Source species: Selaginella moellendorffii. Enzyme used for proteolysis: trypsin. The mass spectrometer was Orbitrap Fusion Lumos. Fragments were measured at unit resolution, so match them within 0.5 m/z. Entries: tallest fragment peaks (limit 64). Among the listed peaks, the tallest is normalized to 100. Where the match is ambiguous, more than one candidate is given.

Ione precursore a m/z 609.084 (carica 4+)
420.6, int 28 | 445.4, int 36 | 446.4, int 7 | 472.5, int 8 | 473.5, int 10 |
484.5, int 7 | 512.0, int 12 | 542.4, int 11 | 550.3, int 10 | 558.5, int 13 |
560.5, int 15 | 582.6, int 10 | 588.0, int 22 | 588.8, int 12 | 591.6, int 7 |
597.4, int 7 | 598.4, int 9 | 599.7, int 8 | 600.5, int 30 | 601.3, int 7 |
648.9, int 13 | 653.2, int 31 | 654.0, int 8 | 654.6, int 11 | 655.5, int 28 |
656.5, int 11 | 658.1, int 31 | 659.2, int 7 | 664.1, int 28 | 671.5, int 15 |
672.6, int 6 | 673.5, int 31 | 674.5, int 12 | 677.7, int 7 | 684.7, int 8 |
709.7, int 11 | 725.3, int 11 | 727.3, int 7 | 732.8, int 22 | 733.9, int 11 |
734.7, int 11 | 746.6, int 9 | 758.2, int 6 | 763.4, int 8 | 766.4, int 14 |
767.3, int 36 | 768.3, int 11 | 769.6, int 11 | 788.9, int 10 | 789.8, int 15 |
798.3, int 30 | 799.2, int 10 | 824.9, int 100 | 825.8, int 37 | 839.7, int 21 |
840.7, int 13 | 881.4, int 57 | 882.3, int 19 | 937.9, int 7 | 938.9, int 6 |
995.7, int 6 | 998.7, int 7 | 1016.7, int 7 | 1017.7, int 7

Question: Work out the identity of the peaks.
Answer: 420.6 (y8 2+); 445.4 (y4); 446.4 (y4 isotope); 484.5 (y9 2+); 542.4 (b5-H2O); 558.5 (y5); 560.5 (b5); 653.2 (y12 2+); 655.5 (b6-H2O); 656.5 (b6-H2O isotope); 671.5 (y6); 672.6 (y6 isotope); 673.5 (b6); 674.5 (b6 isotope); 677.7 (b12 2+); 709.7 (y13 2+); 725.3 (b13-H2O 2+ or b20 3+); 767.3 (y14 2+); 798.3 (b14 2+); 824.9 (y15 2+); 839.7 (y8); 840.7 (y8 isotope); 881.4 (y16 2+); 937.9 (y17 2+); 998.7 (b9-H2O); 1016.7 (b9)

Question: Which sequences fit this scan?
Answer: HTGYTLLDDISHLKPALLPSNK - 99%